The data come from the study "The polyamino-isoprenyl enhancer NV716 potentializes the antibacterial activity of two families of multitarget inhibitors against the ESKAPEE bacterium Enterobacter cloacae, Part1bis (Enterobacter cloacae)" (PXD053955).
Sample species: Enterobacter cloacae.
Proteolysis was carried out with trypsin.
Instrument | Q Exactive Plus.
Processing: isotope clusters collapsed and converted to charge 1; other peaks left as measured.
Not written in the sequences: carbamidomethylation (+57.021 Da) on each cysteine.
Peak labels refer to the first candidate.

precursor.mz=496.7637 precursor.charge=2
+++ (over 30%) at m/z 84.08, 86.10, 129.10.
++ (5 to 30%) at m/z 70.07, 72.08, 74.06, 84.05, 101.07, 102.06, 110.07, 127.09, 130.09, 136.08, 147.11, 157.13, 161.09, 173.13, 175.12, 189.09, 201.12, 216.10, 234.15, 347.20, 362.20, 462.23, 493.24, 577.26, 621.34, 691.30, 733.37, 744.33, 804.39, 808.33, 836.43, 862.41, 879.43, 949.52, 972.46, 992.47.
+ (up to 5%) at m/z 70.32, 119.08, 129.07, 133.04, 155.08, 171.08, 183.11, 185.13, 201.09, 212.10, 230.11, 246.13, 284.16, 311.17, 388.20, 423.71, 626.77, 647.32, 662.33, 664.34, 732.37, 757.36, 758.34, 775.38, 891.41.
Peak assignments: y1 at 147.11; y2 at 234.15; y4 at 362.20; y5 at 493.24; y6 at 664.34; y8 at 879.43; b2 at 201.12; b8^2 at 423.71; y1-H2O at 129.10; y1-NH3 at 130.09; y6-NH3 at 647.32; y7-NH3 at 775.38; y8-NH3 at 862.41; b2-H2O at 183.11; b3-H2O at 311.17; a2 at 173.13; int(GAS) at 216.10; immonium Q-NH3 at 84.05; immonium K-NH3 at 84.08; immonium L/I at 86.10; immonium Q at 101.07
Hits:
* LSQK[+43.0058]MGASK: 0.90
Molecular formula: C40H73N13O14S
Precursor mass error: +0.8 ppm
Bonds covered: 7 of 8
Neutral mass: 991.513 Da
Order taken from the database: G6-A7